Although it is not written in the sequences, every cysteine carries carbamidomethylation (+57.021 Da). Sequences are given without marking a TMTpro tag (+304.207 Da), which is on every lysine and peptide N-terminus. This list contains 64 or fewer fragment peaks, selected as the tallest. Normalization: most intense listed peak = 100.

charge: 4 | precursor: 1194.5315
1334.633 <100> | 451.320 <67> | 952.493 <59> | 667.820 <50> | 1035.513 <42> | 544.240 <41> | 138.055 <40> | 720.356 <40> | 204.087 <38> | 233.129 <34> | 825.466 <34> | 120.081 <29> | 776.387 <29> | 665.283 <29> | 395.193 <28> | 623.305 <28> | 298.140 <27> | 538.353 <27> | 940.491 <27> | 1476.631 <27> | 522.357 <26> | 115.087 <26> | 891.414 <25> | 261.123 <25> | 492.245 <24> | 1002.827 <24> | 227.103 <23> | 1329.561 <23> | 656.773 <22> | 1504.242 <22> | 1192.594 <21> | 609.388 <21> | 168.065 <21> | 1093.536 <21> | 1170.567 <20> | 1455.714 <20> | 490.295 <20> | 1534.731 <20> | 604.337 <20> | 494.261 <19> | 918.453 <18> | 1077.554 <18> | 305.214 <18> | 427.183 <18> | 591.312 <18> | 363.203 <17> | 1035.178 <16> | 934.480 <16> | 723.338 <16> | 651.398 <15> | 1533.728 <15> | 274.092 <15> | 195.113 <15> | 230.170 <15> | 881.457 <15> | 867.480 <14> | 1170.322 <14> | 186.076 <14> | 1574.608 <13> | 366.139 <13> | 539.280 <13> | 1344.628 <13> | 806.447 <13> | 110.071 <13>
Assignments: 110.071 [immonium H], 120.081 [immonium F], 298.140 [PAE internal], 305.214 [intact tag], 363.203 [PPPA internal], 395.193 [PPAE internal], 427.183 [PEAE internal], 451.320 [y_1], 490.295 [b_2], 492.245 [PPPAE internal], 494.261 [PPAEV internal], 538.353 [y_2], 539.280 [y_7++], 591.312 [PPPAEV internal], 604.337 [b_3], 609.388 [y_3], 623.305 [PPAEVE internal], 667.820 [y_9++], 723.338 [y_10-NH3++], 776.387 [b_5], 825.466 [y_5], 891.414 [b_6], 940.491 [y_6], 1002.827 [y_25+++], 1035.178 [y_26+++], 1035.513 [y_26+++ isotope], 1077.554 [y_7], 1093.536 [y_17++], 1192.594 [y_19++], 1334.633 [y_9], 1533.728 [y_11], 1534.731 [y_11 isotope], 1574.608 [b_13-H3PO4]
Likeliest peptide: GQNGDDS(+79.97)S(+79.97)AGGDFPPPAEVEPTPEAELLAQPCHDSEASK [highly likely]
PTMs: phosphorylation on S7 and phosphorylation on S8; Chemical formula: C183[13C]14H304N48[15N]4O79P2S; Backbone bonds with an ion: 16 of 38; Protein: Protein HEXIM1 (HEXIM1, O94992); Precursor neutral mass: 4774.097 Da

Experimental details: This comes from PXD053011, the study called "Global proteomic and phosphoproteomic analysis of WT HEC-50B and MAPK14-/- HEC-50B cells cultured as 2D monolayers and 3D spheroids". The sample was taken from Homo sapiens. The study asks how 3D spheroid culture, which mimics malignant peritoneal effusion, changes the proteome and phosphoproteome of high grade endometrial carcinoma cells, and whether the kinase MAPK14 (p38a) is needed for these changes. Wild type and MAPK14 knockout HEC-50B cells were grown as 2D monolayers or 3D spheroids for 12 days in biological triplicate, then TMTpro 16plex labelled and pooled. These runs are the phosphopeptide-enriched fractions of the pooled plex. Sample details: strain: HEC-50B; material: cells; time: 12 days culture; extract: phosphopeptides (Fe-NTA enrichment); mixed conditions: wild type and MAPK14 knockout, 2D monolayer and 3D spheroid; fraction: 1. Protein cleavage by trypsin. Instrument used: Orbitrap Exploris 480. Fragmentation used: HCD.